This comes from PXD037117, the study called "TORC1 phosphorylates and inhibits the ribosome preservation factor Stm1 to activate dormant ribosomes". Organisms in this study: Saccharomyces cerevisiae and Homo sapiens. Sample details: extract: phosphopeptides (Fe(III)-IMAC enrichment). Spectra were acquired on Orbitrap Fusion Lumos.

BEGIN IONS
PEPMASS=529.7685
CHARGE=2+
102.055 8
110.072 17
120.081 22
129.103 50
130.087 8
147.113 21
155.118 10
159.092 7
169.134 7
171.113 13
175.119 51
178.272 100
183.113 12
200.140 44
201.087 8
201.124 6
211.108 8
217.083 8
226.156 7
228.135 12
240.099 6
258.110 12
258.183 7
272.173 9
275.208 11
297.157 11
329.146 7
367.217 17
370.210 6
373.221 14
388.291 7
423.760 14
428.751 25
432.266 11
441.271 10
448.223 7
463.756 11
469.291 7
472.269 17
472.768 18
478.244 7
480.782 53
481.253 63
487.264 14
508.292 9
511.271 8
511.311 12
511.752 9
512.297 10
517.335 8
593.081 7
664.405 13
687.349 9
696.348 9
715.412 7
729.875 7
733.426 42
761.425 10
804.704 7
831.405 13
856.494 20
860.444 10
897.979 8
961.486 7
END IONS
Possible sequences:
- NLS[+79.9663]FEIKK: 99%
Modified residues: phosphorylation on S3; Theoretical neutral mass: 1057.5209 Da; Matched intensity: 36%; Neutral mass: 1057.522 Da; Residues whose order the peaks leave open: N1-L2
Peak annotations: 102.055: immonium E; 120.081: immonium F; 129.103: y1-H2O; 130.087: y1-NH3; 147.113: y1; 200.140: a2; 211.108: b2-NH3; 228.135: b2; 258.183: y2-NH3; 275.208: y2; 297.157: b3-H3PO4; 367.217: y6-H3PO4 2+; 388.291: y3; 423.760: y7-H3PO4 2+; 480.782: parent-H3PO4 2+; 517.335: y4; 664.405: y5; 733.426: y6-H3PO4; 831.405: y6